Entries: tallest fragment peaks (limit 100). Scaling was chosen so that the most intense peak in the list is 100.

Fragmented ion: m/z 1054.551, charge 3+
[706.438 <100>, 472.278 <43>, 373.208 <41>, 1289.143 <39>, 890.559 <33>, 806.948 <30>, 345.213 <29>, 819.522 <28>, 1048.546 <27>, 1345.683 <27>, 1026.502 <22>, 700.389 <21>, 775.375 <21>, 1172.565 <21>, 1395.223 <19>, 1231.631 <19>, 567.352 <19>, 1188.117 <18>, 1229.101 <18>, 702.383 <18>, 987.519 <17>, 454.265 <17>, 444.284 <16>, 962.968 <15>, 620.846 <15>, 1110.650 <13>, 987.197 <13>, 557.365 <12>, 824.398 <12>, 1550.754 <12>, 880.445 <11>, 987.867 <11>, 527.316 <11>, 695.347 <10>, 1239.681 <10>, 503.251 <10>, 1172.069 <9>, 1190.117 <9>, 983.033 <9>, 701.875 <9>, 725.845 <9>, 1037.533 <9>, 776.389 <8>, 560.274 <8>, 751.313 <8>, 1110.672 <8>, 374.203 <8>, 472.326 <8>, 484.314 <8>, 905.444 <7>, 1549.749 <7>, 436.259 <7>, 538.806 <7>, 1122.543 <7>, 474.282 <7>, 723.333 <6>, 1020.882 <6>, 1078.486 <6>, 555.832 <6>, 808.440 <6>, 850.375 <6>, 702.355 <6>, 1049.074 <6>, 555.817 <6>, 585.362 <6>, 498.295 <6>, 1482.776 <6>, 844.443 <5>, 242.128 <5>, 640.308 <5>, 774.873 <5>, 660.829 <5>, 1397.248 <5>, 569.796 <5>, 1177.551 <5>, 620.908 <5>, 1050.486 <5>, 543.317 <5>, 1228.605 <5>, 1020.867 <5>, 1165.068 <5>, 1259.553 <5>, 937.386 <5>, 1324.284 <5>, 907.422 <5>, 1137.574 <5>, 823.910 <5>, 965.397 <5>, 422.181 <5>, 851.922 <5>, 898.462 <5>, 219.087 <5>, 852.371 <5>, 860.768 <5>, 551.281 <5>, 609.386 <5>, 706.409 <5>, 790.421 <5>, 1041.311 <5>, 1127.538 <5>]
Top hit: TTGIVLDSGDGVT[-18.0106]HDVPIYEGYALPHAILR, uncertain, 40%; else TTGIVLDSGD[-18.0106]GVTHDVPIYEGYALPHAILR, outside chance, 25%; else TTGIVLDSGDGVTHD[-18.0106]VPIYEGYALPHAILR, outside chance, 20%
Localization is not certain.
Neutral mass: 3160.631 Da
Fragment matches for the leading candidate: y6 (706.438), b5 (472.278), b4 (373.208), y24^2 (1289.143), y8 (890.559), y14^2 (806.948), y6-17^2 (345.213), y7 (819.522), p-18^3 (1048.546), b20^2 (1026.502), b7 (700.389), b16^2 (775.375), b23^2 isotope (1172.565), y26^2 (1395.223), y23^2 (1231.631), b6-18 (567.352), y22^2 (1188.117), b5-18 (454.265), a5 (444.284), y10 (1110.650), a6 (557.365), b16 isotope (1550.754), b18^2 (880.445), y9^2 (527.316), y11 (1239.681), int. PIYE (503.251), b23^2 (1172.069), y12^2 (701.875), b15^2 (725.845), int. PIYEG (560.274), y4 (472.326), b16 (1549.749), int. PIYEGY (723.333), y10^2 (555.832), b6 (585.362), b9 (844.443), b24^2 (1228.605), y29^3 (1020.867), b17^2 (823.910), y5 (609.386), b22-18^2 (1127.538)

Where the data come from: The sample material stems from Adineta vaga. Soluble protein extraction by Dounce lysis, dialysis, FASP tryptic digestion, nanoUHPLC (C18 25 cm) on timsTOF Pro (Bruker) nanoLC-MS/MS. Experimental condition: material: whole animal soluble protein extract. Proteolytic enzyme: trypsin. Instrument for these spectra: timsTOF Pro.